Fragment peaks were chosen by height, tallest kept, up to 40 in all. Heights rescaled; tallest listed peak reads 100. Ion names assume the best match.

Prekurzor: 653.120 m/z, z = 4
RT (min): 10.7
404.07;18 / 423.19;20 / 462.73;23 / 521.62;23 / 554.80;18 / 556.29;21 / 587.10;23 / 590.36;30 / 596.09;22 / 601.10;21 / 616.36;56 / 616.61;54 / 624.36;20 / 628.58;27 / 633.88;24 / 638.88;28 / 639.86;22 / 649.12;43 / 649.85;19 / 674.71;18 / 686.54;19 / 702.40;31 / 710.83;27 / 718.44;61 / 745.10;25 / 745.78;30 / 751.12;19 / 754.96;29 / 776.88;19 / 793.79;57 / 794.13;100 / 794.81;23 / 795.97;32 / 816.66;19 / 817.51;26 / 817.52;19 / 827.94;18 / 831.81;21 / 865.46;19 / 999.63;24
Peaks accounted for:
  590.36 y5
  718.44 y6 +K
  817.51 y7 +V
  795.97 y15^2
  793.79 y22^3
  710.83 b14-H2O^2
Best match: TEFKANAEKTSGSSIKIVKVSKKE (60%)
Neutral mass: 2608.451 Da

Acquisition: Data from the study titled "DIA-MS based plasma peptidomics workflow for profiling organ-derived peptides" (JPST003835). The sample comes from Mus musculus. Recorded for this sample: material: kidney; extract: endogenous peptide extract. Enzyme: none (no digestion step). Measured on timsTOF HT.